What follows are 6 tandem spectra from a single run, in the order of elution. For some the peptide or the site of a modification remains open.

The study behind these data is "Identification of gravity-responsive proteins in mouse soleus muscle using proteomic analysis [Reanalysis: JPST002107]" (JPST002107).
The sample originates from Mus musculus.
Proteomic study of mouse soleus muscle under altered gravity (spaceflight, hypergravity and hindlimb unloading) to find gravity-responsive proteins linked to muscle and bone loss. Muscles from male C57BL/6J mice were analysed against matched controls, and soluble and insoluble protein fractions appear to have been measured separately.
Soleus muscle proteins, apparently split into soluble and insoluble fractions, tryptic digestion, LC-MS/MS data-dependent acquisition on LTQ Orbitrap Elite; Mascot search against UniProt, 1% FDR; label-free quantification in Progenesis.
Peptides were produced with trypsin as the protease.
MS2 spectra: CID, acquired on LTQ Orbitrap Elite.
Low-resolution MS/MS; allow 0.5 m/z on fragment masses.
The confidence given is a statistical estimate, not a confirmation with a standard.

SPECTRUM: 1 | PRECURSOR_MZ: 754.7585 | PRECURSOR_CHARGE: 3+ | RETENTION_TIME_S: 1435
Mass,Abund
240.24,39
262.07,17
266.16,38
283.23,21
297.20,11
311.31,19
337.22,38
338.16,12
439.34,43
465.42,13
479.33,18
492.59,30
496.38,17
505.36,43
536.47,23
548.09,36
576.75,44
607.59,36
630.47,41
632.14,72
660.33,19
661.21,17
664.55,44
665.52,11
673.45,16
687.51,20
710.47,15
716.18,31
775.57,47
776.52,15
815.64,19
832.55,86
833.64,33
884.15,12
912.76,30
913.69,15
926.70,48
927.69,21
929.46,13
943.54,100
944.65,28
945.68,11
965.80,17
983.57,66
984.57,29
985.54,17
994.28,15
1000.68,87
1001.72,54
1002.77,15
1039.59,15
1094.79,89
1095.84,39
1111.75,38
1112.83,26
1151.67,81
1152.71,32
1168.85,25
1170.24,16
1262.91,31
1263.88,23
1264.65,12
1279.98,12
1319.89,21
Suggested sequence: KPAAAPAPAPAPAPAPAK(cam)PKEEK
Certainty: uncertain, 40%
Alternatives: K(cam)PAAAPAPAPAPAPAPAKPKEEK (outside chance, 15%); KPAAAPAPAPAPAPAPAKPK(cam)EEK (outside chance, 10%)
Matched peaks under the best match: y5+ (630.47) | y6+ +K(cam) (815.64) | y8++ +PA (492.59) | y10+ +PA (1151.67) | y12+ +PA (1319.89) | y12++ (660.33) | y18++ (912.76) | b3+ +KPA (297.20) | b5+ +AA (439.34) | b6+ +P (536.47) | b7+ +A (607.59) | b9+ +PA (775.57) | b11+ +PA (943.54) | b13+ +PA (1111.75) | b20++ (929.46) | b21++ +E (994.28) | y17+++ or y10++ (576.75) | y8+ or y20++ (983.57) | b9+ 13C (776.52) | b11+ 13C (944.65) | b13+ 13C (1112.83) | y10+ 13C (1152.71)

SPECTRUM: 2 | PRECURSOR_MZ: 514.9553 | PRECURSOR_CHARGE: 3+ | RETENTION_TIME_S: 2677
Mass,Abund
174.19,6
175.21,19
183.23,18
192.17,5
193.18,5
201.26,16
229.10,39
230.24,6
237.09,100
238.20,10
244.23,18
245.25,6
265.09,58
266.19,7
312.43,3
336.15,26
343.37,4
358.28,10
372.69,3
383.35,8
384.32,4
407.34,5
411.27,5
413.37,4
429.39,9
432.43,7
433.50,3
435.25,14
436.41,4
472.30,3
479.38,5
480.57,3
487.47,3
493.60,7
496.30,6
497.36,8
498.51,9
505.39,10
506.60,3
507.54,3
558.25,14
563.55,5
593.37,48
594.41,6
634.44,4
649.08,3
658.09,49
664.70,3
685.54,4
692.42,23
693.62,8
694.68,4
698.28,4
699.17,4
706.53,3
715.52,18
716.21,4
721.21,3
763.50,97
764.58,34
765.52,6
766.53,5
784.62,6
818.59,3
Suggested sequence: LDEAEQLALKGGK(carb)K
Certainty: outside chance, 35%
Alternatives: LDEAEQIALKGGK(carb)K (outside chance, 35%); LDEAEQLALK(carb)GGKK (outside chance, 10%)
Matched peaks under the best match: y4+ (432.43) | y9++ (493.60) | y11++ +AE (593.37) | y12++ +E (658.09) | y13++ +D (715.52) | b2+ +LD (229.10) | b3+ +E (358.28) | b4-H2O+ (411.27) | a2+ (201.26) | b4+ or y8++ (429.39) | b5+ or y10++ (558.25)

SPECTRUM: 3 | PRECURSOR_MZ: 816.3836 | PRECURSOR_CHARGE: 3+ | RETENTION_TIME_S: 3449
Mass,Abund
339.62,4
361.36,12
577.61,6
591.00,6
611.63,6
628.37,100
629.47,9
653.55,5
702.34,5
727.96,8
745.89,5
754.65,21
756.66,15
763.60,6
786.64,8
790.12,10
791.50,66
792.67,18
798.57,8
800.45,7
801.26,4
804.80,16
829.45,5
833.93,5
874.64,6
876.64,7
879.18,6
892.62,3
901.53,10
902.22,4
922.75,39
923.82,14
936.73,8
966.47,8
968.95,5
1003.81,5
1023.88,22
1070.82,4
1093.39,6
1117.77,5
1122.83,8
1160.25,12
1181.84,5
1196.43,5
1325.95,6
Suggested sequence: (cam)-KDLYANNVM(ox)SGGTTMYPGIADR
Certainty: outside chance, 20%
Alternatives: K(cam)DLYANNVM(ox)SGGTTMYPGIADR (outside chance, 10%); KD(cam)LYANNVM(ox)SGGTTMYPGIADR (outside chance, 5%)
Matched peaks under the best match: y3+ +ADR (361.36) | y6+ +PGI (628.37) | y7+ +Y (791.50) | y8+ +M (922.75) | y9+ +T (1023.88) | y11+ +GT (1181.84) | y13+ +SG (1325.95) | y15++ +VM(ox) (786.64) | b4+ (577.61) | b7+ +ANN (876.64) | b9+ +VM(ox) (1122.83) | b14++ (763.60) | b12-H2O++ (653.55) | b14-H2O++ (754.65) | b16-H2O++ (901.53) | b20-H2O++ (1070.82) | y6+ 13C (629.47) | y7+ 13C (792.67) | y8+ 13C (923.82)

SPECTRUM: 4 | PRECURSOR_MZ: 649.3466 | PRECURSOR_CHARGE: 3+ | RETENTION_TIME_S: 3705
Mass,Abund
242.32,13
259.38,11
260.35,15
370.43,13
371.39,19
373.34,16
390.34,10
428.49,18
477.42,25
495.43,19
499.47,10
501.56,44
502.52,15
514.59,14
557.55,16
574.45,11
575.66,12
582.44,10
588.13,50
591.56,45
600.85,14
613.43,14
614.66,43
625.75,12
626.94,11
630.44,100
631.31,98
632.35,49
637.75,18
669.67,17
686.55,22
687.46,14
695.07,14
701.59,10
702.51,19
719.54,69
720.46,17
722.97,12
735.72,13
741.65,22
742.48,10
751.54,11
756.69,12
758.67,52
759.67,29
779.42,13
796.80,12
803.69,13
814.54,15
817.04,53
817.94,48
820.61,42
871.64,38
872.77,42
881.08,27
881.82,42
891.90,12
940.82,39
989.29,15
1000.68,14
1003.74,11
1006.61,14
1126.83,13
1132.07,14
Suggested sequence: ALKDEEKMELQEIQLK picked at isotope +1
Certainty: probable, 90%
Modifications: none; Calculated monoisotopic mass: 1944.0238 Da; Matched intensity: 34%
Matched peaks: y2+ +LK (260.35) | y4+ +IQ (501.56) | y6+ +QE (758.67) | y7+ +L (871.64) | y8+ +E (1000.68) | y11++ +EKM (695.07) | y13++ +DE (817.04) | y14++ +K (881.08) | y14+++ (588.13) | b4+ (428.49) | b6+ +EE (686.55) | b7+ +K (814.54) | b12++ (722.97) | y3-H2O+ (370.43) | y3-NH3+ (371.39) | b5+ or y9-H2O++ (557.55) | y10++ or y5+ (630.44) | y4+ 13C (502.52)

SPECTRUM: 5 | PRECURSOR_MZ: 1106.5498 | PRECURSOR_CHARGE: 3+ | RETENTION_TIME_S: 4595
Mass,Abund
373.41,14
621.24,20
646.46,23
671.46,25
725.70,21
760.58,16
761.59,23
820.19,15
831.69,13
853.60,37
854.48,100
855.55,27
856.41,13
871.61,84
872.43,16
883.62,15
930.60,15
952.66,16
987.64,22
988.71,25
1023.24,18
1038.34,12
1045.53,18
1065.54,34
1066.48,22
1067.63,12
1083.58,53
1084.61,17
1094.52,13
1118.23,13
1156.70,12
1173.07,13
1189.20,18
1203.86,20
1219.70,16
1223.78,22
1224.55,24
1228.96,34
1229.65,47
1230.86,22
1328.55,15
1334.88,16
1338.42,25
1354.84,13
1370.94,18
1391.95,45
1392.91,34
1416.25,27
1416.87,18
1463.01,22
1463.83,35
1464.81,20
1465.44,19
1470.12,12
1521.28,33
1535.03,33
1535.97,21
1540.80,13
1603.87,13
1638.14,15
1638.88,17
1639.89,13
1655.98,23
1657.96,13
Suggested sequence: QREEQAEPDGTEVADKAAYLQNLNSADLLK picked at isotope +1
Certainty: uncertain, 60%
Alternatives: QREEQAEPDGTEVADKAAYLQN(deam)LNSADLLK (outside chance, 10%); QREEQAEPDGTEVADKAAYLQ(deam)NLNSADLLK (outside chance, 5%); QREEQAEPDGTEVADKAAYLQNLN(deam)SADLLK (outside chance, 5%)
Matched peaks under the best match: y3+ +LLK (373.41) | y6+ +SAD (646.46) | y7+ +N (760.58) | y9+ +NL (987.64) | y11+ +LQ (1228.96) | y12+ +Y (1391.95) | y13+ +A (1463.01) | y15++ +KA (831.69) | b5+ (671.46) | b7+ +AE (871.61) | b9+ +PD (1083.58) | b14+ (1540.80) | b15+ +D (1655.98) | b7-NH3+ (854.48) | b9-H2O+ (1065.54) | b21-H2O++ (1156.70) | b27-H2O++ (1463.83) | y23++ or b11-H2O+ (1223.78) | b25-H2O++ or b12+ (1370.94) | b7-NH3+ 13C (855.55) | b7+ 13C (872.43) | b9-H2O+ 13C (1066.48) | b9+ 13C (1084.61) | y12+ 13C (1392.91)

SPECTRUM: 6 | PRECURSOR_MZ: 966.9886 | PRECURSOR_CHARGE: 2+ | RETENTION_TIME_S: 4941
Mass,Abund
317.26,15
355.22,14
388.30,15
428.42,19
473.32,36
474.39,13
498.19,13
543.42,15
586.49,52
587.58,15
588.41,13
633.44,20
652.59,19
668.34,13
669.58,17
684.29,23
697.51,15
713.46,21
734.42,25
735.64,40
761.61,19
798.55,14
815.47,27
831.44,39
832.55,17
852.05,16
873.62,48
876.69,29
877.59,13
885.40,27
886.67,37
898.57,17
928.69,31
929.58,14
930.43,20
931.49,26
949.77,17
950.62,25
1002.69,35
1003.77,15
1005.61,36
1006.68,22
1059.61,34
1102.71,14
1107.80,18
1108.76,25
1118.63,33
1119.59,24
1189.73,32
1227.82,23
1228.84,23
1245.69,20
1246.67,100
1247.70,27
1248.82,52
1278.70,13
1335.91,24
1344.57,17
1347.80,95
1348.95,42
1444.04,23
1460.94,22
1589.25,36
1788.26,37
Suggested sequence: (cam)-SSIQITGALEDQMNQLK
Certainty: favoured, 65%
Matched peaks: y3+ +QLK (388.30) | y5+ +MN (633.44) | y6+ +Q (761.61) | y7+ +D (876.69) | y8+ +E (1005.61) | y9+ +L (1118.63) | y10+ +A (1189.73) | y11+ +G (1246.67) | y12+ +T (1347.80) | y13+ +I (1460.94) | b4+ (473.32) | b5+ +I (586.49) | b8+ +TGA (815.47) | b9+ +L (928.69) | b6-H2O+ (669.58) | b8-NH3+ (798.55) | a3+ (317.26) | b4+ 13C (474.39) | b5+ 13C (587.58) | y7+ 13C (877.59) | b9+ 13C (929.58) | y8+ 13C (1006.68) | y9+ 13C (1119.59) | y11+ 13C (1247.70) | y12+ 13C (1348.95)